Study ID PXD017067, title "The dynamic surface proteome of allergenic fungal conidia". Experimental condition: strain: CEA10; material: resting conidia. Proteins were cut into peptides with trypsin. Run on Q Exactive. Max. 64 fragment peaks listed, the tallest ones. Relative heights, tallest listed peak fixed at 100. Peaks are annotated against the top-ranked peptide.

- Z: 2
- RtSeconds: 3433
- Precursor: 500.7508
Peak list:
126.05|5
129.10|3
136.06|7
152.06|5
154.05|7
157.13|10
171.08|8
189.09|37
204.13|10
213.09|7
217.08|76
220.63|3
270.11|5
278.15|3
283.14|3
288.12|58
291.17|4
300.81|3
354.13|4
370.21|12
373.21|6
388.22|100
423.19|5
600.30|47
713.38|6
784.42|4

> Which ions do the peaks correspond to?
204.13,y2+
291.17,y3+
388.22,y4+
600.30,y6+
713.38,y7+
784.42,y8+
217.08,b2+
288.12,b3+
129.10,y1-H2O+
370.21,y4-H2O+
270.11,b3-H2O+
189.09,a2+
213.09,internal PD

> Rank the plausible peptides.
SEAIPDPSGK (99%)

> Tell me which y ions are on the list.
y2, y3, y4, y6, y7 and y8.